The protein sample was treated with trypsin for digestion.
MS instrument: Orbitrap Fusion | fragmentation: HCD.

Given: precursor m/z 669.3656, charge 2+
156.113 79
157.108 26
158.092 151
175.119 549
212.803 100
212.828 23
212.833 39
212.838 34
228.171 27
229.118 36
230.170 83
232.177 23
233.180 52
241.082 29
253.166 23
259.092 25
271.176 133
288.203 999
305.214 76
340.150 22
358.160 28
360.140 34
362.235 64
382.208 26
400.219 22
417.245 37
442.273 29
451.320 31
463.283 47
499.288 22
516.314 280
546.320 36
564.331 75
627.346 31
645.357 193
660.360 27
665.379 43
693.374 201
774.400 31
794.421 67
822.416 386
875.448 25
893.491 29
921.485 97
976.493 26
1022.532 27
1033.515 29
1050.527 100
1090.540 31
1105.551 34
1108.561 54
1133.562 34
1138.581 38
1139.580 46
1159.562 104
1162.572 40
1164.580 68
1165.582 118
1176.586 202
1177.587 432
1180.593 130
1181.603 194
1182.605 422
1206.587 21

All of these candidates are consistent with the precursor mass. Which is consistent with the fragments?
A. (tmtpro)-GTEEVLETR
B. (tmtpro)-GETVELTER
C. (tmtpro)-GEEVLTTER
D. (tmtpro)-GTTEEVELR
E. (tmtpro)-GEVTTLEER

D: (tmtpro)-GTTEEVELR.

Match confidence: 99%
Assigned peaks: 175.119 y1, 288.203 y2, 417.245 y3, 516.314 y4, 645.357 y5, 774.400 y6, 875.448 y7, 976.493 y8, 362.235 b1, 463.283 b2, 564.331 b3, 693.374 b4, 822.416 b5, 921.485 b6, 1050.527 b7, 157.108 y1-H2O, 158.092 y1-NH3, 271.176 y2-NH3, 400.219 y3-NH3, 499.288 y4-NH3, 627.346 y5-H2O, 546.320 b3-H2O, 665.379 a4, 794.421 a5, 893.491 a6, 1022.532 a7, 660.360 p-H2O²⁺, 229.118 internal-EV, 241.082 internal-EE-H2O, 259.092 internal-EE, 340.150 internal-EEV-H2O, 358.160 internal-EEV, 360.140 internal-TEE, 305.214 intact tag